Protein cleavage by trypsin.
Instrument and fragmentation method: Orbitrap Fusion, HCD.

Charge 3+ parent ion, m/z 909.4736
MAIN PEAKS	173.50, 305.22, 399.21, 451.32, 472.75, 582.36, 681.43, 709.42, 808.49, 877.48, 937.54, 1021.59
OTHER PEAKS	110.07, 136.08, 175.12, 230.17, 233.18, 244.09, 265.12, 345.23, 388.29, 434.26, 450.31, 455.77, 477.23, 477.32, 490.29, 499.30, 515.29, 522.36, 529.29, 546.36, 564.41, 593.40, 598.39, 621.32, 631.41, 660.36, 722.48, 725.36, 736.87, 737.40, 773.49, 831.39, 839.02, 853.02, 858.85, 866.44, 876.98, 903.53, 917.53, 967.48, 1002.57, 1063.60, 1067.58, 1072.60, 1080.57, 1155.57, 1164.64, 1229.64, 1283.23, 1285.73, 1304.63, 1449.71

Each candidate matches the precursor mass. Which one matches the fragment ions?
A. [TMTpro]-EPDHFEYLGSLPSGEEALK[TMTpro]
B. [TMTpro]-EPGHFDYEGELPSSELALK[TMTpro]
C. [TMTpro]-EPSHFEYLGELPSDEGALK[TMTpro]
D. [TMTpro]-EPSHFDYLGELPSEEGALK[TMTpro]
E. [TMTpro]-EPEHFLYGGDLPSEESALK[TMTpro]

Which one? E, [TMTpro]-EPEHFLYGGDLPSEESALK[TMTpro].

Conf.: 0.90
Peak identities:
451.32  y1
399.21  b4(2+)
472.75  b5(2+)
305.22  cleaved tag
725.36  b10(2+)
136.08  immonium Y
722.48  y4
110.07  immonium H
434.26  b1
1164.64  y8
1449.71  b10
564.41  y2
660.36  b3
529.29  b6(2+)
1067.58  y7